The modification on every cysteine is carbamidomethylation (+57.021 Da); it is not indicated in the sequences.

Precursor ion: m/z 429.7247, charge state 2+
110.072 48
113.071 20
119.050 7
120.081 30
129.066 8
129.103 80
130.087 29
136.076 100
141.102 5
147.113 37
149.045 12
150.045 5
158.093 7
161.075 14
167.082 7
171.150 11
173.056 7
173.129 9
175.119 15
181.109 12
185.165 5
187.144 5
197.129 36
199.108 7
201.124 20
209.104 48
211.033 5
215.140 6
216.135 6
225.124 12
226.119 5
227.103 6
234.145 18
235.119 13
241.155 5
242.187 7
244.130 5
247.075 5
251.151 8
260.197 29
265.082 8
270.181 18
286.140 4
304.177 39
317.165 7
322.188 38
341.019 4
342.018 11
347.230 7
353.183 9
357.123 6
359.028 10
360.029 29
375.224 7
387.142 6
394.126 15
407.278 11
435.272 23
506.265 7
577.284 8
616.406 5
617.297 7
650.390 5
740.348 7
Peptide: [-17.0265]-QLQMDIK
Estimated probability: 98%
Other candidates: none found
Formula: C37H63N9O12S; Matched intensity: 26%; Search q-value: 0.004
Marked peaks: [(129.103, "y1-H2O"), (130.087, "y1-NH3"), (147.113, "y1"), (197.129, "a2"), (225.124, "b2"), (242.187, "y2-H2O"), (260.197, "y2"), (353.183, "b3"), (375.224, "y3"), (506.265, "y4"), (617.297, "y5-NH3")]
Probable co-eluting peptide: HALIIYDDLSK (3+), giving b2 209.104, y2 234.145, b3 322.188, y3 347.230, b4 435.272, y5 577.284, y6 740.348

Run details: Taxon: Mus musculus. Conditions of this sample: strain: C57BL/6J; material: isolated lung alveolar type 2 cells; genotype: wild type (WT/CreERT). The peptides come from proteins digested with trypsin. Spectra from Q Exactive HF, fragmentation method HCD.